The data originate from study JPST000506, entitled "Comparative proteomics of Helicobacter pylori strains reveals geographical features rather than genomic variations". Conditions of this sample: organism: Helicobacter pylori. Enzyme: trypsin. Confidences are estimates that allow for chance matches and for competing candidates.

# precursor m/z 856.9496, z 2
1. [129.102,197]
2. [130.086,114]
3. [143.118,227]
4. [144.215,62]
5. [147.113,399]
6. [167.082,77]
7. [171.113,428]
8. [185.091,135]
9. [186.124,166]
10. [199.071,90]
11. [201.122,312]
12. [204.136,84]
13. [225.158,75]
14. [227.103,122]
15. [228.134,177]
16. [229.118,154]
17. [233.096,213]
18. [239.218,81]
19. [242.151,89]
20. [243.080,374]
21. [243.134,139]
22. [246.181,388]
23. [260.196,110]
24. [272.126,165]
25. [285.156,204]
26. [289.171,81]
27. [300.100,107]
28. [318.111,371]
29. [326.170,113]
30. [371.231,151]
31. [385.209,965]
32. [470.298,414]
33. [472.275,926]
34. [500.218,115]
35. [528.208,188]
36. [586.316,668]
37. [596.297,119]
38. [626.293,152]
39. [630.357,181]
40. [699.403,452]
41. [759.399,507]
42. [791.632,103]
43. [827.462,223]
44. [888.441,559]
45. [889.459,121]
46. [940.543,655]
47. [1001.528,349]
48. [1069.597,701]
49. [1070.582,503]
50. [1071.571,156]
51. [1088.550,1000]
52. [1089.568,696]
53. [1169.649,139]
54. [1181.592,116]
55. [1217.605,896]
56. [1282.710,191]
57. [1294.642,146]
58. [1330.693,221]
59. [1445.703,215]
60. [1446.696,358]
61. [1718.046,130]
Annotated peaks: y1 at 147.11, y2 at 246.18, y4 at 472.28, y5 at 586.32, y6 at 699.40, y7 at 827.46, y8 at 940.54, y9 at 1069.60, y11 at 1282.71, b3 at 318.11, y1-H2O at 129.10, y1-NH3 at 130.09, b2-H2O at 243.08, b3-H2O at 300.10, b5-NH3 at 528.21, b6-H2O at 626.29, a2 at 233.10, int. GLN at 285.16, int. PEV at 326.17
Proposed peptides:
1) EMGLNVELQINPEVK: high
Monoisotopic mass: 1711.8815 Da | Precursor mass error: +1.9 ppm | Explained intensity: 38% | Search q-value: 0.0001 | Neutral mass: 1711.885 Da